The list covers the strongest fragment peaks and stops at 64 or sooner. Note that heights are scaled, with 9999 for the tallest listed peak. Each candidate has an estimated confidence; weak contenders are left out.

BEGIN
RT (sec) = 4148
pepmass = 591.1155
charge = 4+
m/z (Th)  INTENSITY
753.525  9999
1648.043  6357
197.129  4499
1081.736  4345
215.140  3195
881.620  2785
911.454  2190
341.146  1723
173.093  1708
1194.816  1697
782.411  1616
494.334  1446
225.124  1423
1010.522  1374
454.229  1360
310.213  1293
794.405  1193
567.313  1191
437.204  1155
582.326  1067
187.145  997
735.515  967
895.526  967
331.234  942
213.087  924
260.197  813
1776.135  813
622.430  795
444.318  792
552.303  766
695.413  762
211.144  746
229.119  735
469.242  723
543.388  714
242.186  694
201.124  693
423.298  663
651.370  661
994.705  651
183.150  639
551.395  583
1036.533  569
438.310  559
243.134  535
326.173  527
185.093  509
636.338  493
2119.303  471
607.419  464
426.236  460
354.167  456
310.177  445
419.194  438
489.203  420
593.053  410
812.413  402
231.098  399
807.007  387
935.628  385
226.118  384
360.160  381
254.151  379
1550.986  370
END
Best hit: ELETIKPQDLISIKPIVIALK
Conf.: 0.99
Next best: none close
Chemical formula: C110H193N25O31
Precursor error: +1.5 ppm
Backbone bonds with an ion: 13 of 20
From protein: DNA-directed RNA polymerase subunit beta (rpoB, A0A0B7GX19)
Protein positions: 450-470
Observed mass: 2360.433 Da
Stretches of unproven order: E1-L2, E3-I5, Q8-L10, P15-I16, L20-K21
Fragment ions: 260.197 is y2, 331.234 is y3, 444.318 is y4, 543.388 is y5, 753.525 is y7, 881.620 is y8, 994.705 is y9, 1081.736 is y10, 1194.816 is y11, 1550.986 is y14, 1648.043 is y15, 1776.135 is y16, 2119.303 is y19, 243.134 is b2, 242.186 is y2-H2O, 225.124 is b2-H2O, 354.167 is b3-H2O, 1036.533 is b9-H2O, 215.140 is a2, 183.150 is int. PI-CO, 201.124 is int. IS, 211.144 is int. PI, 213.087 is int. ET-H2O, 226.118 is int. PQ, 229.119 is int. DL, 231.098 is int. ET, 310.213 is int. PIV, 341.146 is int. PQD, 423.298 is int. PIVI, 438.310 is int. KPIV, 454.229 is int. PQDL, 469.242 is int. KPQD, 494.334 is int. PIVIA, 567.313 is int. PQDLI, 607.419 is int. PIVIAL

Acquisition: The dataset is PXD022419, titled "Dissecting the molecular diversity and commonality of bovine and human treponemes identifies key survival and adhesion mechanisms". Conditions of this sample: organism: Treponema phagedenis; material: cell pellet. Cleaved with trypsin. Note that the instrument was Q Exactive.